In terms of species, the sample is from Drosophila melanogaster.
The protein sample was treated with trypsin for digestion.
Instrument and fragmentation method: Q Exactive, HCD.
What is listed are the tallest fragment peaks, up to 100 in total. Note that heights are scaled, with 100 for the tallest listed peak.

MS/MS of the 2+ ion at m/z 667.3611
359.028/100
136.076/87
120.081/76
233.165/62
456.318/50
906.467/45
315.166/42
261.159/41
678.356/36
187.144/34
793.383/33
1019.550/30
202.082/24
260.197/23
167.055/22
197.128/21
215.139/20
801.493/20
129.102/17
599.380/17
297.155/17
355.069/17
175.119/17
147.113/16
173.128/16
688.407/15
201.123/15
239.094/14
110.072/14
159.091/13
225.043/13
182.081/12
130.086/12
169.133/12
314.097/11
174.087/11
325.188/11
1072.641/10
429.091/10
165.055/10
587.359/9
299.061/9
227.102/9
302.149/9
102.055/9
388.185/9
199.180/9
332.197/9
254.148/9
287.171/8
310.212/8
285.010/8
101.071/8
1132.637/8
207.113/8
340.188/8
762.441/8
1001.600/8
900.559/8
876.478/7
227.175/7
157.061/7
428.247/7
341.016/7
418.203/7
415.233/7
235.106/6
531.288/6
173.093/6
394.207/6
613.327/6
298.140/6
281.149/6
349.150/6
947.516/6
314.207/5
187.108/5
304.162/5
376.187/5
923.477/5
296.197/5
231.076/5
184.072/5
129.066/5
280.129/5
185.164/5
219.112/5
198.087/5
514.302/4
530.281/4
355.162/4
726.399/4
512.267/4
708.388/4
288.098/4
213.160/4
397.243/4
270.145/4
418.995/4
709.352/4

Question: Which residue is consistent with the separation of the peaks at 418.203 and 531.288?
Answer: A gap of 113.085 fits leucine or isoleucine (L/I), residue mass 113.084.

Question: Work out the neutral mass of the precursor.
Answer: Applying (m/z − 1.00728) × 2 yields 1332.708 Da.

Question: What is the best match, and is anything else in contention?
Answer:
#1 NSLLLDFINER: 99%

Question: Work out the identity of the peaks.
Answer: 102.055 -> Imm-E, 120.081 -> Imm-F, 174.087 -> a2, 175.119 -> y1, 184.072 -> b2-H2O, 202.082 -> b2, 287.171 -> a3, 296.197 -> int. SLL-H2O, 297.155 -> b3-H2O, 298.140 -> b3-NH3, 304.162 -> y2, 314.207 -> int. SLL, 315.166 -> b3, 376.187 -> int. LDF, 418.203 -> y3, 428.247 -> b4, 531.288 -> y4, 678.356 -> y5, 793.383 -> y6, 906.467 -> y7, 1019.550 -> y8, 1132.637 -> y9

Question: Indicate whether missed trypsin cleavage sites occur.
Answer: It has none.

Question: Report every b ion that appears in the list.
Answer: b2, b3 and b4.

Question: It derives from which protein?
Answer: LD40589p (Dmel\CG9839, Q9VHL1), residues 245 to 255.

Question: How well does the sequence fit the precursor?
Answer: Using the theoretical m/z of 667.3592, one obtains an error of +2.9 ppm.